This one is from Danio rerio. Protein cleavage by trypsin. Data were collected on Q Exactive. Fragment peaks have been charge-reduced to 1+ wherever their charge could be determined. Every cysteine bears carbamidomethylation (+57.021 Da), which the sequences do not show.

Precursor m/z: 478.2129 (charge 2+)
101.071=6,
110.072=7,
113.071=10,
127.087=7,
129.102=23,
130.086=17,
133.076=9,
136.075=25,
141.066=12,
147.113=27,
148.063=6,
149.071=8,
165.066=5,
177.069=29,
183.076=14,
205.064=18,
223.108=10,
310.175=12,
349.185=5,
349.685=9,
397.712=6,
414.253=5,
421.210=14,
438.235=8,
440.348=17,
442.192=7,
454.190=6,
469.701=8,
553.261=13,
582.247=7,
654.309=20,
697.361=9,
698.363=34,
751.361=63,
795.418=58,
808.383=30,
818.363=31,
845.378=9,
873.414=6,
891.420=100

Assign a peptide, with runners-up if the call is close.
M(+15.99)GPTDQYK
Assignment confidence: almost certain

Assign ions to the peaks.
ion	m/z
Imm-Q	101.071
y1-18	129.102
y1-17	130.086
Imm-Y	136.075
b2-64	141.066
y1	147.113
a2	177.069
b2	205.064
y2	310.175
y3-17	421.210
y3	438.235
PTDQ internal	442.192
b5-64	454.190
prec-17^2	469.701
y4	553.261
y5	654.309
y6	751.361
y7	808.383

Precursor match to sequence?
Taking 478.2131 as the calculated m/z, the error equals -0.5 ppm.

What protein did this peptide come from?
Cytochrome c oxidase subunit NDUFA4 (ndufa4a, Q7ZTT8), residues 57 to 64.

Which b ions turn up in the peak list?
b2.

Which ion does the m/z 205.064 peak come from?
m/z 205.064: b2, the first 2 residues (MG), charge 1+.